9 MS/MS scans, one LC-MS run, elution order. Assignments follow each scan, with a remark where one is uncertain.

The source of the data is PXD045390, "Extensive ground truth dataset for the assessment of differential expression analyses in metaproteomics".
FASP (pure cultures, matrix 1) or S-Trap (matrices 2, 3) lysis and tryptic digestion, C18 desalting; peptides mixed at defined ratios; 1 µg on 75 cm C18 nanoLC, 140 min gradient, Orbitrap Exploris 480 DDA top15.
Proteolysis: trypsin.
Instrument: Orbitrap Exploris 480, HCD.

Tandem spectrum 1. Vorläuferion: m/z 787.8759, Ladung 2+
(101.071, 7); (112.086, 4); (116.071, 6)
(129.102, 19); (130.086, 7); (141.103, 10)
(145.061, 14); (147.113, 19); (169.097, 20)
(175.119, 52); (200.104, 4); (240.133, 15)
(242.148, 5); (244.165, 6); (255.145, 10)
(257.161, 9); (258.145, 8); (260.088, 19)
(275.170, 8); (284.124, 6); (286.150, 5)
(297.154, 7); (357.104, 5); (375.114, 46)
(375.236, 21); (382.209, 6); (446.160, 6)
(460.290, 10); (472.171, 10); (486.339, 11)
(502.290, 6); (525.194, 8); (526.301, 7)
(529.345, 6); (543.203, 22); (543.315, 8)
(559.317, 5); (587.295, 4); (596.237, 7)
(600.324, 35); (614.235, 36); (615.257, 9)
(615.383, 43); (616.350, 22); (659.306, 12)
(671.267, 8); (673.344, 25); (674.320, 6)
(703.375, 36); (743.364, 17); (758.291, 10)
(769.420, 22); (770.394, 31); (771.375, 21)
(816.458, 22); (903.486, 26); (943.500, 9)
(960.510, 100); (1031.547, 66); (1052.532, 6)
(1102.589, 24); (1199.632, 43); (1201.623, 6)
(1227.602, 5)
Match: SGDDPAAGSLSGGNLQK as its M+1 isotope (secure)
Theoretical neutral mass: 1572.7380 Da
Share of listed intensity explained: 67%
Precursor neutral mass: 1573.737 Da (M+1 peak)
What each peak is:
immonium Q: 101.07
y1-H2O: 129.10
y1-NH3: 130.09
int PA-CO: 141.10
b2: 145.06
y1: 147.11
int PA: 169.10
int AAG: 200.10
int PAA: 240.13
int LQ: 242.15
y2-H2O: 257.16
y2-NH3: 258.15
b3: 260.09
y2: 275.17
int DPA: 284.12
int PAAG: 297.15
b4-H2O: 357.10
b4: 375.11
b5: 472.17
y4: 502.29
b6-H2O: 525.19
b6: 543.20
y5: 559.32
b7-H2O: 596.24
y13^2: 600.32
b7: 614.24
y6: 616.35
b8: 671.27
y7: 703.38
b9: 758.29
y8: 816.46
y9: 903.49
y10-NH3: 943.50
y10: 960.51
y11: 1031.55
y12: 1102.59
y13: 1199.63

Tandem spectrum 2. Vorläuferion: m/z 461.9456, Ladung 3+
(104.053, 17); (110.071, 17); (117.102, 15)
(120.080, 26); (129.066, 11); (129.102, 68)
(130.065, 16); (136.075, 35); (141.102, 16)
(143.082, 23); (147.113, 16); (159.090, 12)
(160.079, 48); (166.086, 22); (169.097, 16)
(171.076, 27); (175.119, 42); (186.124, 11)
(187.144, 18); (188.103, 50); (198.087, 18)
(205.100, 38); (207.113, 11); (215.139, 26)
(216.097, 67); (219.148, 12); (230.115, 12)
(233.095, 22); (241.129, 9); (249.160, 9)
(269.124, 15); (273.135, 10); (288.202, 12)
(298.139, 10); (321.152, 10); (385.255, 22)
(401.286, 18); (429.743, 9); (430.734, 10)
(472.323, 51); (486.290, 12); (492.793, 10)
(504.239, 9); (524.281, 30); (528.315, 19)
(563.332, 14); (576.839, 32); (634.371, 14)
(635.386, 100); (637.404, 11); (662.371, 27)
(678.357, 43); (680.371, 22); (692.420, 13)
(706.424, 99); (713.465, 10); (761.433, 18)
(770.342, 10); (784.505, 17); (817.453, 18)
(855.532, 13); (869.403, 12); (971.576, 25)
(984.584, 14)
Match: VQGKPIVN(deam)SISLK (uncertain)
Precursor neutral mass: 1382.815 Da
What each peak is:
y1-H2O: 129.10
y1: 147.11
y9^2: 486.29
y12-NH3^2: 634.37
y6: 662.37
y7: 761.43
y9: 971.58

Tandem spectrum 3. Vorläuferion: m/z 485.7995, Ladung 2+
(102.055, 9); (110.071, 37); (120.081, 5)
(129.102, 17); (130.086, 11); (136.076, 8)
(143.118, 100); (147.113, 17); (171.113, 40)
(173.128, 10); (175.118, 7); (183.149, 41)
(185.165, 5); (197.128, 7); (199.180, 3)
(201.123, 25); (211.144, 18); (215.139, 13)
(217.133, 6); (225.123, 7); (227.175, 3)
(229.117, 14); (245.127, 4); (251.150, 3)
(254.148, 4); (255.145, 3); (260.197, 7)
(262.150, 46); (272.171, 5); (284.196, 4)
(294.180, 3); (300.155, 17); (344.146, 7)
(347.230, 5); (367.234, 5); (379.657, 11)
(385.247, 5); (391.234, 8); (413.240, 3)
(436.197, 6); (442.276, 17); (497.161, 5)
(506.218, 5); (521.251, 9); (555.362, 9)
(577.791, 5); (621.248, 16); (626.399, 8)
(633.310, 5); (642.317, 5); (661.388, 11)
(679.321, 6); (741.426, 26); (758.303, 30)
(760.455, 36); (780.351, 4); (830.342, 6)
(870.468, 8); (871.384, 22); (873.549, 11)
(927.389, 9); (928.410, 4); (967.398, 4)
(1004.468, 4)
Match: PIVNSISLK (secure)
Theoretical neutral mass: 969.5859 Da
Share of listed intensity explained: 20%
Precursor neutral mass: 969.584 Da
What each peak is:
y1-H2O: 129.10
y1-NH3: 130.09
y1: 147.11
a2: 183.15
b2: 211.14
y2: 260.20
y3: 347.23
y6: 661.39
y7: 760.46

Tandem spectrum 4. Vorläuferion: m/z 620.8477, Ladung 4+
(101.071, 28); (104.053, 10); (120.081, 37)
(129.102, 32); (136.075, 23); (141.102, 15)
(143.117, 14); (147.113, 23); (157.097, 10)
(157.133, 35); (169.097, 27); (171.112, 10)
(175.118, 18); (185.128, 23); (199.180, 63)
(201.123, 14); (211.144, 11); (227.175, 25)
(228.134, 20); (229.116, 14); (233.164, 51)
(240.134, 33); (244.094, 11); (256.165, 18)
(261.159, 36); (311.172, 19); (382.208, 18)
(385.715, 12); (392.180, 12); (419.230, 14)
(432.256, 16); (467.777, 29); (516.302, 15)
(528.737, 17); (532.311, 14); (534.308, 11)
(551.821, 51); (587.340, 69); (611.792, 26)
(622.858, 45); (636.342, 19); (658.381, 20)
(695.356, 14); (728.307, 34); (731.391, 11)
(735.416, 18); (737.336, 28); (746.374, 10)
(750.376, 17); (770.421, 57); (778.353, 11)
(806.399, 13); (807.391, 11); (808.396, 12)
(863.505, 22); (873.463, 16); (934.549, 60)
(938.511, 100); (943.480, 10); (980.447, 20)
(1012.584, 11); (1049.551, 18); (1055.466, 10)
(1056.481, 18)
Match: PAIRPSAAVAPAAAAVQPAPVMQAPK (probable)
Theoretical neutral mass: 2479.3733 Da
Share of listed intensity explained: 47%
Precursor neutral mass: 2479.362 Da
What each peak is:
immonium Q: 101.07
immonium M: 104.05
y1-H2O: 129.10
a2: 141.10
y1: 147.11
b2: 169.10
int APA: 240.13
int APAA: 311.17
int PAAAA: 382.21
y7^2: 385.72
b9^2: 432.26
b10^2: 467.78
b11^2: 516.30
b12^2: 551.82
b13^2: 587.34
b14^2: 622.86
b15^2: 658.38
y7: 770.42
b9: 863.51
b10: 934.55
y9: 938.51
y10-NH3: 1049.55

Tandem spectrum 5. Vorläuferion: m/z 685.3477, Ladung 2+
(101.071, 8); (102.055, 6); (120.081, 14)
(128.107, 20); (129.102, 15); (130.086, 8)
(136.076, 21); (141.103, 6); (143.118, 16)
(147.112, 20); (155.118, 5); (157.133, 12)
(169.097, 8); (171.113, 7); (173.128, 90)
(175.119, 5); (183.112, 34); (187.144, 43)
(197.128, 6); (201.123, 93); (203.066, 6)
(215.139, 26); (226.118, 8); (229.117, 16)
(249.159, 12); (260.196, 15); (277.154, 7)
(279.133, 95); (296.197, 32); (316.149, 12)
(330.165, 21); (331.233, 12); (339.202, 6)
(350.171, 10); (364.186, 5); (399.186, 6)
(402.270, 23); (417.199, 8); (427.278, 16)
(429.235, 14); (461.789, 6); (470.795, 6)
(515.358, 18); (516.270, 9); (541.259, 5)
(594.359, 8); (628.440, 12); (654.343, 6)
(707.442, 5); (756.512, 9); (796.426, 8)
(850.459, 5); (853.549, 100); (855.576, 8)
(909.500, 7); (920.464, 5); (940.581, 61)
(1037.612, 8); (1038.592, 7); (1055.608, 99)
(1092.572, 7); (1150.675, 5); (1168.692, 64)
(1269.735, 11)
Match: TVYVGM(ox)GPVVAPY as its M+1 isotope (favoured)
Precursor neutral mass: 1368.681 Da (M+1 peak)
What each peak is:
immonium Y: 136.08
a2: 173.13
b2-H2O: 183.11
b2: 201.12
y2: 279.13
int PVV: 296.20
y3: 350.17
b3: 364.19

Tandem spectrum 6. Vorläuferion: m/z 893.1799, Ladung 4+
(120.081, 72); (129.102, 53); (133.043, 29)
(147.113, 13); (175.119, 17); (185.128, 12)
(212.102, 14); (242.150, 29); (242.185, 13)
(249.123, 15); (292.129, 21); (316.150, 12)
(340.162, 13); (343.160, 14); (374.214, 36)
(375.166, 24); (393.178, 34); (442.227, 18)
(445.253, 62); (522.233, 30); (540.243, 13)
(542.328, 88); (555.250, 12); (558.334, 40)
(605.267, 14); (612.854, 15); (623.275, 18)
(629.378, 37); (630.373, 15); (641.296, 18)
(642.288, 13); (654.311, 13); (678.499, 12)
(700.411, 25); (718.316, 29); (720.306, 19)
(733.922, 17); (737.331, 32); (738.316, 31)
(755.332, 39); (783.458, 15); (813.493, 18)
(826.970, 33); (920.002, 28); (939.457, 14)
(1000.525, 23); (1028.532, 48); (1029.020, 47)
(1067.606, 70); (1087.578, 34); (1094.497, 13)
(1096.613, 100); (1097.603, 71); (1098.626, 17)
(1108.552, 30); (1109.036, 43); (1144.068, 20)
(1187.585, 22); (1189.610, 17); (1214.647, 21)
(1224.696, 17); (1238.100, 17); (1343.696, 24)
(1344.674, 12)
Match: SGFTFTNPNQTSAC(cam)GC(cam)GESVELKPADLAALAAQR as its M+1 isotope (secure)
Theoretical neutral mass: 3567.6722 Da
Share of listed intensity explained: 59%
Precursor neutral mass: 3568.690 Da (M+1 peak)
What each peak is:
immonium F: 120.08
immonium C(cam): 133.04
y1: 175.12
int LA: 185.13
int NP: 212.10
int LK: 242.19
int FT: 249.12
b3: 292.13
int ESV: 316.15
int PNQ: 340.16
y3: 374.21
b4-H2O: 375.17
b4: 393.18
y4: 445.25
b5-H2O: 522.23
b5: 540.24
y5: 558.33
y12^2: 612.85
b6-H2O: 623.28
y6: 629.38
b6: 641.30
y7: 700.41
y14^2: 733.92
b7-H2O: 737.33
b7-NH3: 738.32
b7: 755.33
y15^2: 783.46
y8: 813.49
y16^2: 826.97
y18^2: 920.00
y20^2: 1028.53
b10: 1094.50
y11: 1096.61
y21^2: 1108.55
y22^2: 1144.07
y23^2: 1187.59
y12: 1224.70
y24^2: 1238.10

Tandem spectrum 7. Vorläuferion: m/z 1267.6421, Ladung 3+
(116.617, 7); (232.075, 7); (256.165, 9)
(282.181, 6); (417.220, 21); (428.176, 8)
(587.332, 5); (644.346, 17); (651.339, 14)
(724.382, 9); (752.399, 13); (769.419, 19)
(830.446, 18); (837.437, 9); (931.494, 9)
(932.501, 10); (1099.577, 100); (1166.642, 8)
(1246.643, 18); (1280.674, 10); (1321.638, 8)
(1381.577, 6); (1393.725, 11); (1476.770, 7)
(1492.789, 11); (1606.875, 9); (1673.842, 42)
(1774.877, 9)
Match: AALANGGLTPADIDLVIC(cam)ATSTPDNTFPATSVNIQNR as its M+2 isotope (probable)
Theoretical neutral mass: 3797.8894 Da
Share of listed intensity explained: 80%
Precursor neutral mass: 3799.904 Da (M+2 peak)
What each peak is:
int C(cam)A: 232.08
b3: 256.17
y3: 417.22
int TPDN: 428.18
y5: 644.35
b8-NH3: 651.34
b9-NH3: 752.40
b9: 769.42
y7: 830.45
y8: 931.49
y8 13C: 932.50
y10: 1099.58
y11: 1246.64
b15: 1393.73
b16: 1492.79
y15: 1673.84
y16: 1774.88

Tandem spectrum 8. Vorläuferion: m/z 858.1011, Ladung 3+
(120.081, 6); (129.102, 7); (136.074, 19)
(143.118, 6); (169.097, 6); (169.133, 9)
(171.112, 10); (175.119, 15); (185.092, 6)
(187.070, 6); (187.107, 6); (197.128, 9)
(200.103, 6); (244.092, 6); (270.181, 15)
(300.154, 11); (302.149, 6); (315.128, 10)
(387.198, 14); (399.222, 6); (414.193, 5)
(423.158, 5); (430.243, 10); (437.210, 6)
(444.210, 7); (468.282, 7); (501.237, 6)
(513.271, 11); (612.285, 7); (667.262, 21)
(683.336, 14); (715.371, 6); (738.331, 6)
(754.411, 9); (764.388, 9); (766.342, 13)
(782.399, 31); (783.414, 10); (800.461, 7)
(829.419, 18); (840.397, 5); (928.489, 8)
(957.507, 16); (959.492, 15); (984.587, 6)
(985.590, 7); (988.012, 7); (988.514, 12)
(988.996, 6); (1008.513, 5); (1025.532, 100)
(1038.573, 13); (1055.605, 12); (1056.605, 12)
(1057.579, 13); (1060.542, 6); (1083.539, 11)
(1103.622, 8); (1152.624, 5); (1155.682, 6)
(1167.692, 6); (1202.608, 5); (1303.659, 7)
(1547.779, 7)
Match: N(deam)AGAPSIAVPFGYSDVPVNTLNPDR (probable)
Theoretical neutral mass: 2571.2605 Da
Share of listed intensity explained: 54%
Precursor neutral mass: 2571.281 Da
What each peak is:
immonium F: 120.08
immonium Y: 136.07
int AV-CO: 143.12
int AP: 169.10
int VP-CO: 169.13
int AV: 171.11
y1: 175.12
int PS: 185.09
b2: 187.07
int VP: 197.13
int AGA: 200.10
b3: 244.09
int PFG: 302.15
b4: 315.13
y3: 387.20
int PSIAV: 468.28
y4: 501.24
y9^2: 513.27
b8: 683.34
y6: 715.37
a9: 754.41
b9-H2O: 764.39
b9: 782.40
y7: 829.42
y8: 928.49
b11-H2O: 1008.51
y9: 1025.53
b12: 1083.54

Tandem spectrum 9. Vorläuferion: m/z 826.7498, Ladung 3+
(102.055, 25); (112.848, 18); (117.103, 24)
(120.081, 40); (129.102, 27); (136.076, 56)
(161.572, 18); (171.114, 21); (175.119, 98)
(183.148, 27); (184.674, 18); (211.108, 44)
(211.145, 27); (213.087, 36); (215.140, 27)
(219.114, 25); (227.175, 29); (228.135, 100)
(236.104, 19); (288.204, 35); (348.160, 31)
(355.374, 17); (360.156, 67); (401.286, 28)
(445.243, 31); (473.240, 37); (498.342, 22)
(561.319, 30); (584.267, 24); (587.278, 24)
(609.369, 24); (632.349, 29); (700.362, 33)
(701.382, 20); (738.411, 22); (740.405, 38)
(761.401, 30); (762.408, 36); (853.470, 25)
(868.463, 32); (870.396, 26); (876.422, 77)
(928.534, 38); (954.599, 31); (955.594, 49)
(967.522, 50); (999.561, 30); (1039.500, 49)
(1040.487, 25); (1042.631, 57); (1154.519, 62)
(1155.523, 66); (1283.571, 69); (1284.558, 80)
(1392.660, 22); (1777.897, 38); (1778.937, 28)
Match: VQPDFIPAVLLEDYDEAC(cam)LIR as its M+2 isotope (secure)
Theoretical neutral mass: 2475.2356 Da
Share of listed intensity explained: 60%
Precursor neutral mass: 2477.228 Da (M+2 peak)
What each peak is:
immonium E: 102.06
immonium F: 120.08
immonium Y: 136.08
int AV: 171.11
y1: 175.12
int IP-CO: 183.15
b2-NH3: 211.11
int IP: 211.15
int PD: 213.09
int LL: 227.18
b2: 228.14
y2: 288.20
int PDF: 360.16
y3: 401.29
int PDFI: 473.24
y4: 561.32
b5: 587.28
y5: 632.35
b6: 700.36
y6: 761.40
y6 13C: 762.41
b8: 868.46
y7: 876.42
b9: 967.52
y8: 1039.50
y9: 1154.52
y9 13C: 1155.52
y10: 1283.57